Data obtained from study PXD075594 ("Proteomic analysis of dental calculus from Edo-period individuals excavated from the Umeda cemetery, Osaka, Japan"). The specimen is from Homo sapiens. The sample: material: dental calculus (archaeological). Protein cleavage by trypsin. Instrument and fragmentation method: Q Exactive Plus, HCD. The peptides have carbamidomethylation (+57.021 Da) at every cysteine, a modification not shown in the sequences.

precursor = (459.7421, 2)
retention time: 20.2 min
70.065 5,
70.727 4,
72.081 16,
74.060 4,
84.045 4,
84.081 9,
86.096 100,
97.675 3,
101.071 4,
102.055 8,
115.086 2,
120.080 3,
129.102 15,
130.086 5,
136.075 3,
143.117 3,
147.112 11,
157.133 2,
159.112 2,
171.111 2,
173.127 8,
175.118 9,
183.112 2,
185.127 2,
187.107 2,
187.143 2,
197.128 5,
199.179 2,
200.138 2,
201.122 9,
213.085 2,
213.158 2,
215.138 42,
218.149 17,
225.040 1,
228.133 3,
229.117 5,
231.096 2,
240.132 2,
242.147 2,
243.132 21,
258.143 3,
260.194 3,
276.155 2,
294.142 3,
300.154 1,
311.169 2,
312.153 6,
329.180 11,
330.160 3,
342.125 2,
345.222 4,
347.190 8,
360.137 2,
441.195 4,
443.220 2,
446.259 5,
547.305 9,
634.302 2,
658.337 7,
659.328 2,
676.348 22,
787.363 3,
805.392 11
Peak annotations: 147.112 y1 +K; 218.149 y2 +A; 347.190 y3 +Q[Deamidated]; 446.259 y4 +V; 547.305 y5 +T; 676.348 y6 +E; 805.392 y7 +E; 243.132 b2 +LE; 129.102 y1-H2O; 130.086 y1-NH3; 200.138 y2-H2O; 201.122 y2-NH3; 329.180 y3-H2O; 330.160 y3-NH3; 658.337 y6-H2O; 659.328 y6-NH3; 215.138 a2; 213.085 internal ET-H2O; 229.117 internal VQ[Deamidated]; 231.096 internal ET; 300.154 internal VQ[Deamidated]A; 342.125 internal EET-H2O; 360.137 internal EET; 72.081 immonium V; 74.060 immonium T; 84.045 immonium E-H2O; 84.081 immonium K-NH3; 86.096 immonium L/I; 102.055 immonium E
Peptide call: LEETVQ[Deamidated]AK
Probability correct: 0.99
Mods: deamidation on Q6
Mass error: -1.0 ppm
Intensity explained: 77%
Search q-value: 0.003
Organism: Homo sapiens